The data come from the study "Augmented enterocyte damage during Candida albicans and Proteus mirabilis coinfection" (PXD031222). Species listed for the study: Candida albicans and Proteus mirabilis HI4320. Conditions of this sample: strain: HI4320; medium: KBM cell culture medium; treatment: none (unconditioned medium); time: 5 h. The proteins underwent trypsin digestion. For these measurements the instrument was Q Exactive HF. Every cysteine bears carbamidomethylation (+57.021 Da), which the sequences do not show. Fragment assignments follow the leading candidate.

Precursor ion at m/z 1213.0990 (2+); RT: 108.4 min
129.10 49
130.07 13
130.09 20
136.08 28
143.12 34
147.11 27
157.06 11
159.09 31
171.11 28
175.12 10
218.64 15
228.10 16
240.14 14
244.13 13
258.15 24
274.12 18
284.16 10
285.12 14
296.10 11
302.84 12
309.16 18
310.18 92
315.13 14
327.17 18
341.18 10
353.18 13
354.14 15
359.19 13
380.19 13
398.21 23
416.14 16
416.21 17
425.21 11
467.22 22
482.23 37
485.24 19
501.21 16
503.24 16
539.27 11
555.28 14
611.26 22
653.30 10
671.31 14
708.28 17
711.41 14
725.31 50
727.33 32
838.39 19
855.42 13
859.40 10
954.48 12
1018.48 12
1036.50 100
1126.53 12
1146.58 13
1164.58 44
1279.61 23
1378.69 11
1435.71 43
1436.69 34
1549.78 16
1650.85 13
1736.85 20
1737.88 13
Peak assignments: 129.10 y1-H2O | 130.09 y1-NH3 | 136.08 immonium Y | 143.12 a2 | 147.11 y1 | 159.09 immonium W | 171.11 b2 | 240.14 b3-H2O | 244.13 internal DK | 258.15 b3 | 274.12 internal SW | 310.18 y2 | 327.17 b4-H2O | 341.18 internal DKP | 359.19 internal LSSA | 398.21 b5-H2O | 416.14 internal NEGD | 416.21 b5 | 425.21 y3 | 482.23 y4 | 485.24 b6-H2O | 503.24 b6 | 611.26 y5 | 671.31 b7-H2O | 708.28 y6-NH3 | 725.31 y6 | 838.39 y7 | 859.40 b9-H2O | 1018.48 y9-H2O | 1036.50 y9 | 1146.58 b12 | 1164.58 y10 | 1279.61 y11 | 1378.69 y12 | 1435.71 y13 | 1736.85 y16
Sequences that fit: {"GLSSASWSTLGVDKPTINEGDYK": "99%"}
Chemical formula: C106H165N27O38
Precursor error: +1.1 ppm
Cleavages seen: 17 of 22
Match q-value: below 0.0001
Organism: Proteus mirabilis
Measured neutral mass: 2424.183 Da
Order not shown by the fragments: G1-L2, S4-A5, S8-L10, P15-T16